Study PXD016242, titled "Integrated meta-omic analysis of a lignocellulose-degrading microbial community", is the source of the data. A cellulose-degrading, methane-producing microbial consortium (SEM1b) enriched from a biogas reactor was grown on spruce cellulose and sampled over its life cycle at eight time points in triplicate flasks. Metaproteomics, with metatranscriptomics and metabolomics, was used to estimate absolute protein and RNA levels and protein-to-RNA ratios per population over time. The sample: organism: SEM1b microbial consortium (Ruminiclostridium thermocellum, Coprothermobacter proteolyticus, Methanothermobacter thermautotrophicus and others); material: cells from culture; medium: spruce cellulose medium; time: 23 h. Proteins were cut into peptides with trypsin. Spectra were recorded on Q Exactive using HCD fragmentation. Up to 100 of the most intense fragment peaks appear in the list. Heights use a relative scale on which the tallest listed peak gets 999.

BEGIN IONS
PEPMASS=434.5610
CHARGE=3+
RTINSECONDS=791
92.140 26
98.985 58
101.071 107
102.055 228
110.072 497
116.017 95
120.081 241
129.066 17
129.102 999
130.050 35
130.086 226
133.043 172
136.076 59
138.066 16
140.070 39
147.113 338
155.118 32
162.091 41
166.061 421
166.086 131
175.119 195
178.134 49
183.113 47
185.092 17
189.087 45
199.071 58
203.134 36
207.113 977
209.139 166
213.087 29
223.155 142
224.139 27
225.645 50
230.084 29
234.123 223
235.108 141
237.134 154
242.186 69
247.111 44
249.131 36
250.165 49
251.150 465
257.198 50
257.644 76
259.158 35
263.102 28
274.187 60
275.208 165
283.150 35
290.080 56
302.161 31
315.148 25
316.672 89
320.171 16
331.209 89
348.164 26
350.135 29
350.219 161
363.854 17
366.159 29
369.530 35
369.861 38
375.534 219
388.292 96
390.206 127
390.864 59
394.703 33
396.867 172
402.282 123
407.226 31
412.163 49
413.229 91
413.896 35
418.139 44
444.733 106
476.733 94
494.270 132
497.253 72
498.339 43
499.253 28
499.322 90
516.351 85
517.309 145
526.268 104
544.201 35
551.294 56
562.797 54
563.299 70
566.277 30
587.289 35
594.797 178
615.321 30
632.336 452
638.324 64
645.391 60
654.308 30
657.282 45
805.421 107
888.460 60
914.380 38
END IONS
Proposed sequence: IHVM(+15.99)C(+57.02)EQLKK
How sure: 0.99
Modified residues: oxidation on M4 and carbamidomethylation on C5
Formula: C55H96N16O16S2
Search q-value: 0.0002
Taxon: Acetivibrio thermocellus
Precursor neutral mass: 1300.661 Da
Order not shown by the fragments: none
Fragment assignments: imm Q 101.071; imm E 102.055; imm H 110.072; y1-H2O 129.102; y1-NH3 130.086; imm C(cam) 133.043; y1 147.113; a2 223.155; b4++ 249.131; y4-NH3++ 250.165; b2 251.150; y2-H2O 257.198; y2 275.208; b3 350.219; y3 388.292; y6-NH3++ 394.703; y9+++ 396.867; prec-CH4SO+++ 413.229; int. C(+57.02)EQ 418.139; y7-CH4SO++ 444.733; y7++ 476.733; y8-CH4SO++ 494.270; b4 497.253; y4-H2O 498.339; y4-NH3 499.322; y4 516.351; y8++ 526.268; int. HVM(+15.99)C(+57.02) 544.201; y9-CH4SO++ 562.797; y9-CH4SO++ isotope 563.299; y9++ 594.797; y5 645.391; b5 657.282; y6 805.421; y7-CH4SO 888.460; b7 914.380